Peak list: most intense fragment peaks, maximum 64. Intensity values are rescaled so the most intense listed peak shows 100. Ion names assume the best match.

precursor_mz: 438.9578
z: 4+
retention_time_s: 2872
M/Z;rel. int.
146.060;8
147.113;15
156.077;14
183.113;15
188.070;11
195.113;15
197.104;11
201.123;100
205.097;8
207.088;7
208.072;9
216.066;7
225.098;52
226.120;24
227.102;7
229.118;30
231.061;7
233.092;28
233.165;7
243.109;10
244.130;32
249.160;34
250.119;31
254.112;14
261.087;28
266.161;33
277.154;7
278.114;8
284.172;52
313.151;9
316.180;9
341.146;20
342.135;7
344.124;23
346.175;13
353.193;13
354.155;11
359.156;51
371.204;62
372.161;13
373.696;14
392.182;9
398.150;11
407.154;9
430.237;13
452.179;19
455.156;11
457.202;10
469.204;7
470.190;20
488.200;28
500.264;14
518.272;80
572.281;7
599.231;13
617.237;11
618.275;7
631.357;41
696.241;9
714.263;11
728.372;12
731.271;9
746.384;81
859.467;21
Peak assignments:
ion	m/z
y1 +K	147.113
y2 +H	284.172
y3 +S	371.204
y4 +F	518.272
y5 +L	631.357
y5^2+	316.180
y6 +D	746.384
y6^2+	373.696
y7 +L	859.467
y7^2+	430.237
b2 +KD	244.130
b3 +D	359.156
b4 +E	488.200
b5 +E	617.237
b10^2+	618.275
y2-H2O	266.161
y3-H2O	353.193
y4-H2O	500.264
y6-H2O	728.372
b2-H2O	226.120
b2-NH3	227.102
b3-H2O	341.146
b4-H2O	470.190
b5-H2O	599.231
b6-NH3	714.263
int SH-CO	197.104
int LD-CO	201.123
int SH-H2O	207.088
int SH	225.098
int LD	229.118
int DD	231.061
int YL-CO	249.160
int NY-CO	250.119
int YL	277.154
int NY	278.114
int YLD	392.182
int ENY	407.154
Interpretation: KDDEENYLDLFSHK (99%)
Modifications: none | Elemental formula: C77H113N19O28 | Error: +1.1 ppm | Cleavages seen: 11 of 13 | Protein's organism: Homo sapiens

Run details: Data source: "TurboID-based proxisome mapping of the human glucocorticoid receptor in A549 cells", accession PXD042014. Origin (species): Homo sapiens. Proteins were proteolysed with trypsin. Tandem mass spectra were obtained on Q Exactive HF by means of HCD fragmentation.